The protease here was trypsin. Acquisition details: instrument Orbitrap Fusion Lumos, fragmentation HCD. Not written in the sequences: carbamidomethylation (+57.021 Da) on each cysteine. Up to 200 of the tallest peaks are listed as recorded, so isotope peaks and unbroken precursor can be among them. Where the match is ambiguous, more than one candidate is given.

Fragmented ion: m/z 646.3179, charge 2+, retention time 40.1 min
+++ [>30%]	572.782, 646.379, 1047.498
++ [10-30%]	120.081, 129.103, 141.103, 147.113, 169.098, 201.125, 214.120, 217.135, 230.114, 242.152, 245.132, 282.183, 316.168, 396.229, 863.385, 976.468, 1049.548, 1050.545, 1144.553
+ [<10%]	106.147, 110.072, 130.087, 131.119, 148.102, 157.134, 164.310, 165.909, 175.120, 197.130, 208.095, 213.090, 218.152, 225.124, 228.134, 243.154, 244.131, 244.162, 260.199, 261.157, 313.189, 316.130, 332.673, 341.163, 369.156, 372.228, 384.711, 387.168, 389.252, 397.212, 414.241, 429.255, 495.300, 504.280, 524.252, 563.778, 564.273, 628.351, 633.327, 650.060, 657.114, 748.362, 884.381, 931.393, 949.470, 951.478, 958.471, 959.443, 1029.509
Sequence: FPALDDEDKNK (99%)
Modified residues: none | Error: +9.3 ppm | Backbone bonds with an ion: 10 of 10 | Neutral mass: 1290.621 Da
Interpreted peaks: 147.113 y1 | 261.157 y2 | 389.252 y3 | 504.280 y4 | 633.327 y5 | 748.362 y6 | 863.385 y7 | 976.468 y8 | 1047.498 y9 | 524.252 y9^2+ | 1144.553 y10 | 572.782 y10^2+ | 245.132 b2 | 316.168 b3 | 429.255 b4 | 129.103 y1-18 | 130.087 y1-17 | 244.131 y2-17 | 372.228 y3-17 | 958.471 y8-18 | 959.443 y8-17 | 1029.509 y9-18 | 563.778 y10-18^2+ | 217.135 a2 | 141.103 internal PA-28 | 169.098 internal PA | 282.183 internal PAL | 397.212 internal PALD | 120.081 immonium F